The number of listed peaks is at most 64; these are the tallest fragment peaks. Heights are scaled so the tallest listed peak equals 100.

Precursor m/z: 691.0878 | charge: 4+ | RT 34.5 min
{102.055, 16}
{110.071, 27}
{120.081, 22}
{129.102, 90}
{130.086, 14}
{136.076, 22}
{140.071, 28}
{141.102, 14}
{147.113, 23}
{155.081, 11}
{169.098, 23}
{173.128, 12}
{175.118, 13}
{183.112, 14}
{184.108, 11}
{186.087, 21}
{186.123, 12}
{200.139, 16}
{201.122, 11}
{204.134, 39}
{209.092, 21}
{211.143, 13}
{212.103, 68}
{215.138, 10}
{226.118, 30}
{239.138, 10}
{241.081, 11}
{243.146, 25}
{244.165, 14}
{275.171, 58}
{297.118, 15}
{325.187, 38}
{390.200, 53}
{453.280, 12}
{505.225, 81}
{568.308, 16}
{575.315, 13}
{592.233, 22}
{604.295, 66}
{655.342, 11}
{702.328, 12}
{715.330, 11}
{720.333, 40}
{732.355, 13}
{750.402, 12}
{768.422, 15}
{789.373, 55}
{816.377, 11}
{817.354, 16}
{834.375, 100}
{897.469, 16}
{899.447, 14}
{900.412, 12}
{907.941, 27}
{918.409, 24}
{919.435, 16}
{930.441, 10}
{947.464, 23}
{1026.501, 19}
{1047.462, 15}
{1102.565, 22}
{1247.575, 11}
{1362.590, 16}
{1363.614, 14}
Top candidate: NKFGSADNIPNLKDSLEEGQVDDAGK (firm, 99%)
Modified residues: none | Chemical formula: C116H185N33O45 | Monoisotopic mass: 2760.3202 Da | Precursor error: +0.7 ppm | Matched intensity: 75% | Measured neutral mass: 2760.322 Da | Order not shown by the fragments: N1-K2, F3-D7, P10-K13, S15-L16
Explained peaks: y(1) (147.113); y(2) (204.134); y(3) (275.171); y(4) (390.200); y(5) (505.225); y(6) (604.295); y(7) (732.355); y(8) (789.373); y(9) (918.409); y(10) (1047.462); y(12) (1247.575); y(13) (1362.590); y(17)²⁺ (907.941); b(2) (243.146); b(7) (720.333); b(8) (834.375); b(9) (947.464); y(1)-H2O (129.102); y(1)-NH3 (130.086); y(2)-H2O (186.123); y(7)-NH3 (715.330); y(9)-H2O (900.412); b(2)-NH3 (226.118); b(7)-H2O (702.328); b(8)-NH3 (817.354); b(9)-NH3 (930.441); b(10)-H2O (1026.501); internal SL-CO (173.128); internal SL-H2O (183.112); internal PN-CO (184.108); internal GQ (186.087); internal SL (201.122); internal IP (211.143); internal PN (212.103); internal NIP (325.187); internal PNLK (453.280); internal PNLKD (568.308); internal PNLKDS (655.342); imm(E) (102.055); imm(F) (120.081)

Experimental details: Sample conditions: run type: standard. Fragmentation mode: HCD. The sample consists of synthetic peptides.